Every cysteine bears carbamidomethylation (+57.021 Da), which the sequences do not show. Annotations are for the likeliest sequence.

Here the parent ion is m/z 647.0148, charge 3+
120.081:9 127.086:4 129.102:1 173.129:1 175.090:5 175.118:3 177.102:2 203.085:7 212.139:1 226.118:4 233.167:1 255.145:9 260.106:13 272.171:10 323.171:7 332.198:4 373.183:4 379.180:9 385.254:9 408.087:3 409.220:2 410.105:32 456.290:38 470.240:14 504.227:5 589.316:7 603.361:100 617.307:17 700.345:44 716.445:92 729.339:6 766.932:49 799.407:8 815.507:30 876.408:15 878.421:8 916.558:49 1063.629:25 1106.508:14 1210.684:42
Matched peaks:
m/z 175.118: y1 +R
m/z 272.171: y2 +P
m/z 385.254: y3 +I
m/z 456.290: y4 +A
m/z 603.361: y5 +F
m/z 716.445: y6 +L
m/z 815.507: y7 +V
m/z 916.558: y8 +T
m/z 1063.629: y9 +F
m/z 1210.684: y10 +F
m/z 766.932: y13++ +PPQ
m/z 203.085: b2 +AM
m/z 260.106: b3 +G
m/z 504.227: b5 +FP
m/z 729.339: b7 +PQ
m/z 876.408: b8 +F
m/z 255.145: y2-NH3
m/z 1106.508: b10-H2O
m/z 175.090: a2
m/z 226.118: int. PQ
m/z 323.171: int. PPQ
m/z 332.198: int. LFA
m/z 470.240: int. FPPQ
m/z 617.307: int. PPQFF
m/z 120.081: immonium F
Suggested sequence: AMGFPPQFFTVLFAIPR (0.99)
PTMs: none
Chemical formula: C96H139N21O20S
Precursor error: -0.0 ppm
Protein: Citrate synthase (PPAR00522_LOCUS16963, A0A7S0VEM7)
Residues: 407-423
Observed mass: 1938.023 Da
Order not shown by the fragments: A1-M2, P6-Q7

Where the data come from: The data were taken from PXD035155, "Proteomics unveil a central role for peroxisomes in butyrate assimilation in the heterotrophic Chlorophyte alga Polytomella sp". This one is from Polytomella sp. SAG 198.80. Digestion protease: trypsin. Spectra from Q Exactive HF.